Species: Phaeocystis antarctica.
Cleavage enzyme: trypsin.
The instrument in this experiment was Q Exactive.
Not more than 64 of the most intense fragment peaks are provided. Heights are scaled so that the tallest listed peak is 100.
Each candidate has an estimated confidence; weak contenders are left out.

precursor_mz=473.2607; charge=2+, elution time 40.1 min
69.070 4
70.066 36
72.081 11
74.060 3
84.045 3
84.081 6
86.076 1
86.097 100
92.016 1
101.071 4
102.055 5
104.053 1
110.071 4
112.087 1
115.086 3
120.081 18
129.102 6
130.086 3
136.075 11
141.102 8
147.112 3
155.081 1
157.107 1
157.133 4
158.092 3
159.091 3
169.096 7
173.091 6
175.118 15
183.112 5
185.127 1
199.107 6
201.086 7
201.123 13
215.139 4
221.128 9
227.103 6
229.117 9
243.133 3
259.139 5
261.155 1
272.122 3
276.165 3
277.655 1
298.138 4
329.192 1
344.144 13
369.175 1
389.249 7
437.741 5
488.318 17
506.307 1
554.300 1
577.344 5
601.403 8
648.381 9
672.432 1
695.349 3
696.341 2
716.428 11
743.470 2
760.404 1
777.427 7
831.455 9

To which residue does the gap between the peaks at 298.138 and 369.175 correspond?
The residue mass of alanine (A) is 71.037, which matches the gap of 71.037.

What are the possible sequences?
APEAAFLAR
Confidence: 99%
Close rivals: none found

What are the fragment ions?
imm L/I at 86.097; imm P at 70.066; imm F at 120.081; y1 at 175.118; y6 at 648.381; a2 at 141.102; b2 at 169.096; internal-EA at 201.086; y7 at 777.427; internal-PE at 227.103; internal-EA-CO at 173.091; internal-PE-CO at 199.107; y5 at 577.344; imm E at 102.055; y8++ at 437.741; b3 at 298.138; internal-LA-CO at 157.133; y1-NH3 at 158.092; imm E-H2O at 84.045; internal-EAA at 272.122; y1-H2O at 157.107; y4 at 506.307; internal-LA at 185.127; imm R-NH3 at 112.087; b4 at 369.175

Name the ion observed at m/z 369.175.
m/z 369.175 is b4: the first 4 residues (APEA), charge 1+.

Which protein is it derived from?
Beta'-coat protein (PANT1444_LOCUS18586, A0A7S0NDK6), residues 751 to 759.

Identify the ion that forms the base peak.
At m/z 86.097 the ion is imm L/I, which denotes the immonium ion of leucine or isoleucine.